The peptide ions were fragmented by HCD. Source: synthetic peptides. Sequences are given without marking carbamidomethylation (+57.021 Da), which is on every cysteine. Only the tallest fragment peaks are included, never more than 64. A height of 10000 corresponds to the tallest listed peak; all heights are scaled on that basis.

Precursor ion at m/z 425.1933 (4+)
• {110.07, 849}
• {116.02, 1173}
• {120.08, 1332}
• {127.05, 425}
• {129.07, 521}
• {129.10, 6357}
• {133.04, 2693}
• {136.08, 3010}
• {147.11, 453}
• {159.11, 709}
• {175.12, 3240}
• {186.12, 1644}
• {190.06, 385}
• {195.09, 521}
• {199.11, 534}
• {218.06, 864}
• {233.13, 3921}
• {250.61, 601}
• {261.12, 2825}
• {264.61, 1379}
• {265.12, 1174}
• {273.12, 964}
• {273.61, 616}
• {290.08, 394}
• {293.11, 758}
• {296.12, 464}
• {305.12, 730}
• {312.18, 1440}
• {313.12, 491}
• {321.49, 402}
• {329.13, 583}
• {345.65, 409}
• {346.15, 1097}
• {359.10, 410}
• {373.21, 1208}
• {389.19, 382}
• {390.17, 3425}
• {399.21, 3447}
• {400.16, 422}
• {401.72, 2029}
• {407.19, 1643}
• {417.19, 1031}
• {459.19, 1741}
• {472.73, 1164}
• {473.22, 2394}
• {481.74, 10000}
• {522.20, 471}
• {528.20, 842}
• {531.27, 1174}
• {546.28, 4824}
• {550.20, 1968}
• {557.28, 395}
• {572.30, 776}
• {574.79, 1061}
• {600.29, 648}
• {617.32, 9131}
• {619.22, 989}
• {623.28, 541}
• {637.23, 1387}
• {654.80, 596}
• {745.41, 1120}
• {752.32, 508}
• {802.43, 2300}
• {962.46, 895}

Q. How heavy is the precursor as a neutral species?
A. Mass (neutral) 1696.744 Da, computed as (m/z − 1.00728) × 4.

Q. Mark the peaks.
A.
* 175.12 = y1
* 312.18 = y2
* 399.21 = y3
* 546.28 = y4
* 617.32 = y5
* 745.41 = y6
* 373.21 = y6(2+)
* 802.43 = y7
* 401.72 = y7(2+)
* 962.46 = y8
* 481.74 = y8(2+)
* 321.49 = y8(3+)
* 531.27 = y9(2+)
* 574.79 = y10(2+)
* 654.80 = y11(2+)
* 261.12 = b2
* 390.17 = b3
* 550.20 = b4
* 637.23 = b5
* 600.29 = y5-17
* 472.73 = y8-18(2+)
* 473.22 = y8-17(2+)
* 619.22 = b5-18
* 233.13 = a2
* 522.20 = a4
* 186.12 = int GK
* 190.06 = int CG-28
* 218.06 = int CG
* 265.12 = int YE-28
* 290.08 = int EC
* 293.11 = int YE
* 346.15 = int CGK
* 417.19 = int CGKA
* 110.07 = H immonium
* 120.08 = F immonium
* 133.04 = C(cam) immonium
* 136.08 = Y immonium

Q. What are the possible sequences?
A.
- PYECSVCGKAFSHR - near certain, 99%

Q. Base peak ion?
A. m/z 481.74, ion y8(2+), the last 8 residues (CGKAFSHR), charge 2+.

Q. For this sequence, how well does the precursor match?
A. With a calculated m/z of 425.1935, the error comes to -0.5 ppm.

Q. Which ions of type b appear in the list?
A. b2, b3, b4 and b5.